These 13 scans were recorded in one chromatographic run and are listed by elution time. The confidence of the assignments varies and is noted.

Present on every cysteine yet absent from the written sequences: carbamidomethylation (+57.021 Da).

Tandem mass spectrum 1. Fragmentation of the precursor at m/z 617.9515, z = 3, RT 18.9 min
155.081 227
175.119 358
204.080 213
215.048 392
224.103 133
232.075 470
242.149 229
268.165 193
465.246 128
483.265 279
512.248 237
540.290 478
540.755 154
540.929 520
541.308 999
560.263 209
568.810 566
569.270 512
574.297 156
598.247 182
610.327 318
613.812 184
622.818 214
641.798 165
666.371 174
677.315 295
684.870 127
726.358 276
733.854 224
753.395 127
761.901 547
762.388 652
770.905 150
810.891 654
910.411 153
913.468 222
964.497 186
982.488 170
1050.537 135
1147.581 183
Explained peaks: 175.119 (y1 +R), 541.308 (y5), 641.798 (y13²⁺), 677.315 (y14²⁺ +A), 733.854 (y15²⁺ +L), 810.891 (y17²⁺ +PG), 540.929 (y17³⁺), 232.075 (b2 +AC), 610.327 (y6-H3PO4), 684.870 (y15-H3PO4²⁺), 761.901 (y17-H3PO4²⁺), 204.080 (a2), 242.149 (internal GLA), 268.165 (internal PGL)
Candidate: ACPGLAGSASGSKS[+79.9663]PPATR - medium, 80%

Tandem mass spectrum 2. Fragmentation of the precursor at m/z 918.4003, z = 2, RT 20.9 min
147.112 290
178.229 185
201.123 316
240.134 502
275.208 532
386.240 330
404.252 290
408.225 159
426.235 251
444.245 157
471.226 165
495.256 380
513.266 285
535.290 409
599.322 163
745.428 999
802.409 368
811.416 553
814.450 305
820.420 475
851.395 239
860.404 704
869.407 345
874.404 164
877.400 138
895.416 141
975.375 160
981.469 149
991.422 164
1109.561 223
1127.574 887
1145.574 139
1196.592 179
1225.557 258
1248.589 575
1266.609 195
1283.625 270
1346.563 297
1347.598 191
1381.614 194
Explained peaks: 147.112 (y1 +K), 275.208 (y2 +K), 404.252 (y3 +E), 535.290 (y4 +M), 745.428 (y6 +PL), 1225.557 (y10), 444.245 (b4), 386.240 (y3-H2O), 814.450 (y7-H3PO4), 1127.574 (y10-H3PO4), 1381.614 (y12-H3PO4), 426.235 (b4-H2O), 513.266 (b5-H3PO4), 201.123 (a2), 869.407 (p-H3PO4²⁺), 471.226 (internal PLME), 599.322 (internal PLMEK)
Candidate: EVKSS[+79.9663]PSES[+79.9663]PLMEKK - fairly high, 90% or EVKS[+79.9663]SPSES[+79.9663]PLMEKK - very low, 5%
Localization is not certain.
Molecular formula: C71H124N18O32P2S
Precursor mass error: +1.9 ppm
From protein: Sodium-dependent phosphate transporter 1 (Slc20a1, Q61609)
Taxon: Mus musculus

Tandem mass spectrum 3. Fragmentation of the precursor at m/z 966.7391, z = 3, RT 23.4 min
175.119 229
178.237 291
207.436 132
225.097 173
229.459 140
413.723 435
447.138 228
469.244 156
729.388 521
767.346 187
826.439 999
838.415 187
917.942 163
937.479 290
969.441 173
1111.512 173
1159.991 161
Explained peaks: 175.119 (y1 +R), 729.388 (y6), 826.439 (y7 +P), 413.723 (y7²⁺), 937.479 (y8-NH3), 469.244 (y8-NH3²⁺), 767.346 (b7-H3PO4)
Candidate: SNS[+79.9663]PENRVPTQQS[+79.9663]EDDQPPEEAKR - very low, 25% or S[+79.9663]NS[+79.9663]PENRVPTQQSEDDQPPEEAKR - very low, 10% or SNS[+79.9663]PENRVPT[+79.9663]QQSEDDQPPEEAKR - very low, 10% or S[+79.9663]NSPENRVPTQQS[+79.9663]EDDQPPEEAKR - very low, 10%
Localization is not certain.

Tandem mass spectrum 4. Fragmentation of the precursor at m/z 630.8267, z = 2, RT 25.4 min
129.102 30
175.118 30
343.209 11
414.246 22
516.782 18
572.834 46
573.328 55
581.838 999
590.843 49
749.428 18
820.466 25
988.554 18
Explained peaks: 175.118 (y1 +R), 343.209 (y3 +PA), 414.246 (y4 +A), 749.428 (b7-H3PO4), 820.466 (b8-H3PO4), 988.554 (b10-H3PO4), 581.838 (p-H3PO4²⁺)
Candidate: LPARELS[+79.9663]APAR - fairly high, 90%
Molecular formula: C51H90N17O18P
Precursor mass error: +0.1 ppm
From protein: Iron-sulfur cluster assembly enzyme ISCU (Iscu, Q9D7P6)
Taxon: Mus musculus

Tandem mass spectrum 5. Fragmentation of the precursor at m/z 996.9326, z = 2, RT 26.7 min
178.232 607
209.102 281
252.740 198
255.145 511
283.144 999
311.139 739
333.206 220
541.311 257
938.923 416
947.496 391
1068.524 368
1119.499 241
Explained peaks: 255.145 (y2 +HV), 541.311 (y5 +KSA), 947.496 (y9), 311.139 (b2 +FY), 283.144 (a2), 209.102 (internal HA)
Candidate: FYYSSGSSS[+79.9663]PTHAKSAHV - very low, 35% or FYYSSGS[+79.9663]SSPTHAKSAHV - very low, 5% or FYYS[+79.9663]SGSSSPTHAKSAHV - very low, 5% or FYYSS[+79.9663]GSSSPTHAKSAHV - very low, 5%
Localization is not certain.

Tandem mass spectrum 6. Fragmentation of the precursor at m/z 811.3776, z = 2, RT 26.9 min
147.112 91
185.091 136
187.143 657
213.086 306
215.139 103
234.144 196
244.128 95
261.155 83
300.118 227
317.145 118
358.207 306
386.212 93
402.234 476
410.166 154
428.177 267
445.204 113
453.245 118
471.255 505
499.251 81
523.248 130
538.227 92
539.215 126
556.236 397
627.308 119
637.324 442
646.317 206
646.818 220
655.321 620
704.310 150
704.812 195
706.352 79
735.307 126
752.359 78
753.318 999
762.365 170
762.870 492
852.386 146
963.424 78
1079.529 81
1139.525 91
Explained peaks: 147.112 (y1 +K), 234.144 (y2 +S), 402.234 (y4 +PA), 753.318 (y7 +PSS[+79.9663]), 852.386 (y8 +V), 704.310 (y13²⁺), 215.139 (b2 +TL), 471.255 (y5-H3PO4), 735.307 (y7-H2O), 963.424 (y9-NH3), 655.321 (y13-H3PO4²⁺), 752.359 (b7-H2O), 187.143 (a2), 185.091 (internal PS), 213.086 (internal PD), 300.118 (internal PDS), 428.177 (internal PDSQ), 453.245 (internal QQVP), 556.236 (internal PDSQQ), 704.812 (y13²⁺ 13C)
Candidate: TLPDSQQVPSS[+79.9663]PASK - fairly high, 95%
Molecular formula: C65H109N18O28P
Precursor mass error: +0.6 ppm
From protein: Regulator of G-protein signaling 12 (Rgs12, Q8CGE9)
Taxon: Mus musculus

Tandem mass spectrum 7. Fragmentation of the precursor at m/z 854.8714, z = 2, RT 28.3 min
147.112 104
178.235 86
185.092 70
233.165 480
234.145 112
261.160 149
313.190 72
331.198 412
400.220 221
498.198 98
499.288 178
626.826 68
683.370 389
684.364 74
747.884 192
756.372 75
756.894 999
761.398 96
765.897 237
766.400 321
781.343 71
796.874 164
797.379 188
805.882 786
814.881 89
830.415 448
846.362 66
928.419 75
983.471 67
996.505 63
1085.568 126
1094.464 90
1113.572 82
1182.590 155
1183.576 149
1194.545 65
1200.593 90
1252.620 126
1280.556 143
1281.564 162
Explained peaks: 147.112 (y1 +K), 234.145 (y2 +S), 331.198 (y3 +P), 498.198 (y4 +S[+79.9663]), 781.343 (y7 +PSV), 261.160 (b2 +FL), 761.398 (b6), 313.190 (y3-H2O), 400.220 (y4-H3PO4), 499.288 (y5-H3PO4), 683.370 (y7-H3PO4), 830.415 (b7-H3PO4), 1094.464 (b9-H2O), 1113.572 (b10-H3PO4), 1280.556 (b11-H3PO4), 233.165 (a2), 805.882 (p-H3PO4²⁺), 846.362 (p-NH3²⁺), 185.092 (internal PS), 1281.564 (b11-H3PO4 13C)
Candidate: FLEQSRS[+79.9663]PSVS[+79.9663]PSK - fairly high, 95%
Molecular formula: C67H111N19O29P2
Precursor mass error: +0.7 ppm
From protein: Syndetin (Vps50, Q8CI71)
Taxon: Mus musculus

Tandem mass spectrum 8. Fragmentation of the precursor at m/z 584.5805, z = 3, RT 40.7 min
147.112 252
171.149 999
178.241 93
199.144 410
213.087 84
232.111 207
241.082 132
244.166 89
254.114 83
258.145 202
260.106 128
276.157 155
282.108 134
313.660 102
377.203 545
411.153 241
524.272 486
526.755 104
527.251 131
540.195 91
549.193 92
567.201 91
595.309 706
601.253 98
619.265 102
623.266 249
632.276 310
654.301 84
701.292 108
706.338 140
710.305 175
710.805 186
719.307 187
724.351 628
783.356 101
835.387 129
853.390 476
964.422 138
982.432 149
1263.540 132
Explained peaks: 147.112 (y1 +K), 276.157 (y2 +E), 377.203 (y3 +T), 524.272 (y4 +F), 595.309 (y5 +A), 724.351 (y6 +E), 853.390 (y7 +E), 982.432 (y8 +E), 199.144 (b2 +VV), 258.145 (y2-H2O), 706.338 (y6-H2O), 835.387 (y7-H2O), 964.422 (y8-H2O), 171.149 (a2)
Candidate: VVSS[+79.9663]TSEEEEAFTEK - very low, 35% or VVS[+79.9663]STSEEEEAFTEK - very low, 20% or VVSSTS[+79.9663]EEEEAFTEK - very low, 20% or VVSST[+79.9663]SEEEEAFTEK - very low, 20%
Localization is not certain.
From protein: Oxidation resistance protein 1 (Oxr1, Q4KMM3)
Taxon: Mus musculus

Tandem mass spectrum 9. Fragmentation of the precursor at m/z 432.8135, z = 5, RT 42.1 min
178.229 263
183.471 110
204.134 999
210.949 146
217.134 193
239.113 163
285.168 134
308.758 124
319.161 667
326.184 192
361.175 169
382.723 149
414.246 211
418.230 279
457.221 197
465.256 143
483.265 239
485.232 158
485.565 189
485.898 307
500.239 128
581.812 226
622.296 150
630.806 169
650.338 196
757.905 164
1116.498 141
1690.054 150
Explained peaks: 204.134 (y2 +GK), 319.161 (y3 +D), 418.230 (y4 +V), 414.246 (b3 +ERK), 500.239 (b12³⁺), 483.265 (b4-H3PO4), 326.184 (b6-H3PO4²⁺), 382.723 (b7-H3PO4²⁺), 581.812 (b10-H3PO4²⁺), 650.338 (b11-H3PO4²⁺), 239.113 (internal HT)
Candidate: ERKS[+79.9663]PAINFHHTPFVDGK - high, 98%
Molecular formula: C94H143N28O29P
Precursor mass error: -0.1 ppm
From protein: Janus kinase and microtubule-interacting protein 3 (Jakmip3, Q5DTN8)
Taxon: Mus musculus

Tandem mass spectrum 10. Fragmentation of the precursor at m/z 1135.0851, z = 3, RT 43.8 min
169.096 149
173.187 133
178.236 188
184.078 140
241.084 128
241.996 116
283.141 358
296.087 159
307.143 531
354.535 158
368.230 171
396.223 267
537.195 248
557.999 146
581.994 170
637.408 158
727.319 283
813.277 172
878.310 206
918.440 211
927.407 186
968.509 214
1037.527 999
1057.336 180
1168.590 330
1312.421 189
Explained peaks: 307.143 (y2 +CK), 537.195 (y4 +DD), 813.277 (y6 +M[+15.9949]E), 1057.336 (y8 +DE), 637.408 (b6), 968.509 (b9 +SED), 1168.590 (b11 +AE), 1312.421 (y11-H3PO4), 283.141 (internal PAN), 396.223 (internal LPAN)
Candidate: KLPANISEDAEEGEVS[+79.9663]DEDS[+79.9663]ADEM[+15.9949]EDDCK - fairly high, 90%
Molecular formula: C127H201N33O68P2S2
Precursor mass error: +3.9 ppm
From protein: 1-phosphatidylinositol 4,5-bisphosphate phosphodiesterase eta-2 (Plch2, A2AP18)
Taxon: Mus musculus

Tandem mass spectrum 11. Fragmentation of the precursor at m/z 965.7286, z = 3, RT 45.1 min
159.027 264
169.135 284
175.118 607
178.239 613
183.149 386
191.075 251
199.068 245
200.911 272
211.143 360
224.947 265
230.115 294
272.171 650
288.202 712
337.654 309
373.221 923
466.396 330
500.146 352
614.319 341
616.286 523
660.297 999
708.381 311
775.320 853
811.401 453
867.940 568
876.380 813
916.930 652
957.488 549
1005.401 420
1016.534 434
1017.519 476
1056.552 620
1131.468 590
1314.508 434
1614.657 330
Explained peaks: 175.118 (y1 +R), 272.171 (y2 +P), 373.221 (y3 +T), 660.297 (y6 +GDD), 775.320 (y7 +D), 1005.401 (y9 +ET), 211.143 (b2 +LP), 957.488 (b9), 1056.552 (b10 +V), 1131.468 (y11-H3PO4), 183.149 (a2)
Candidate: LPSSTDKEVVDTLS[+79.9663]NGS[+79.9663]ETDGDDTPR - low, 50% or LPSSTDKEVVDT[+79.9663]LSNGS[+79.9663]ETDGDDTPR - very low, 30% or LPSSTDKEVVDT[+79.9663]LS[+79.9663]NGSETDGDDTPR - very low, 10%
Localization is not certain.
From protein: Trafficking protein particle complex subunit 12 (Trappc12, Q8K2L8)
Taxon: Mus musculus

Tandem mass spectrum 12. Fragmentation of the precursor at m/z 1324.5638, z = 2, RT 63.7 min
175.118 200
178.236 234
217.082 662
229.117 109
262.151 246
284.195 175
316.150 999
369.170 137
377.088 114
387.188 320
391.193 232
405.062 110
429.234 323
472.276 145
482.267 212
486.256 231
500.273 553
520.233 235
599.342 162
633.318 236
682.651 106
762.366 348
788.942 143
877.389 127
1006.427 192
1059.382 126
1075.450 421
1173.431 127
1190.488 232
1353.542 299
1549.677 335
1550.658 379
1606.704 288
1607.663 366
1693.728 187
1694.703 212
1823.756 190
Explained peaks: 175.118 (y1 +R), 262.151 (y2 +S), 391.193 (y3 +E), 520.233 (y4 +E), 633.318 (y5 +L), 762.366 (y6 +E), 877.389 (y7 +D), 1006.427 (y8 +E), 1173.431 (y9 +S[+79.9663]), 217.082 (b2 +SE), 316.150 (b3 +V), 429.234 (b4 +I), 500.273 (b5 +A), 599.342 (b6 +V), 1075.450 (y9-H3PO4), 1190.488 (y10-H3PO4), 1353.542 (y11-H3PO4), 1549.677 (y13-H3PO4), 1693.728 (y15-H3PO4), 472.276 (a5), 229.117 (internal EV), 284.195 (internal VIA)
Candidate: SEVIAVEESGPVYDS[+79.9663]EDELEESR - high, 99%
Molecular formula: C107H167N26O50P
Precursor mass error: +2.6 ppm
From protein: Capping protein inhibiting regulator of actin like (Cracdl, E9Q3M9)
Taxon: Mus musculus

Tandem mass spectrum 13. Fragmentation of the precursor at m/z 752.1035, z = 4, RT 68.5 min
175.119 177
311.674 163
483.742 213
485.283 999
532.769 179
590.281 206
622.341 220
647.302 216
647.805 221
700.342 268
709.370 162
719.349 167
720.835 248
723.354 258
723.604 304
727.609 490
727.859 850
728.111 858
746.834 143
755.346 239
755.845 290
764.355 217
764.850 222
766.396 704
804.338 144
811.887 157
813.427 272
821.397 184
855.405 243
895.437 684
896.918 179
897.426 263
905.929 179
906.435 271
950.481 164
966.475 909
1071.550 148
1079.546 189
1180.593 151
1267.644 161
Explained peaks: 175.119 (y1 +R), 485.283 (y4 +PNV), 622.341 (y5 +H), 311.674 (y5²⁺), 709.370 (y6 +S), 766.396 (y7 +G), 895.437 (y8 +E), 966.475 (y9 +A), 483.742 (y9²⁺), 1079.546 (y10 +I), 1180.593 (y11 +T), 1267.644 (y12 +S), 700.342 (b6-H3PO4), 813.427 (b7-H3PO4), 950.481 (b8-H3PO4), 532.769 (b9-H3PO4²⁺), 590.281 (b10-H3PO4²⁺), 647.302 (b11-H3PO4²⁺), 720.835 (b12-H3PO4²⁺), 764.355 (b13-H3PO4²⁺), 804.338 (b13-H2O²⁺), 727.609 (p-H3PO4⁴⁺), 647.805 (b11-H3PO4²⁺ 13C), 727.859 (p-H3PO4⁴⁺ 13C), 728.111 (p-H3PO4⁴⁺ 13C2), 764.850 (b13-H3PO4²⁺ 13C)
Candidate: FRT[+79.9663]PSELHNDNFSLSTIAEGSHPNVR - medium, 65% or FRTPS[+79.9663]ELHNDNFSLSTIAEGSHPNVR - very low, 35%
Localization is not certain.
From protein: Chondroitin sulfate proteoglycan 5 (Cspg5, Q71M36)
Taxon: Mus musculus

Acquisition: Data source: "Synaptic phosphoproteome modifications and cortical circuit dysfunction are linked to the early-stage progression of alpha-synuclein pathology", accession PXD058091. Sample from Mus musculus. Recorded for this sample: strain: C57; material: sensorimotor cortex homogenate; treatment: alpha-synuclein preformed fibrils; time: 3 months post-injection; extract: phosphopeptide enrichment (PolyMAC). Proteins were cut into peptides with trypsin. Which instrument and fragmentation? Orbitrap Fusion Lumos and HCD.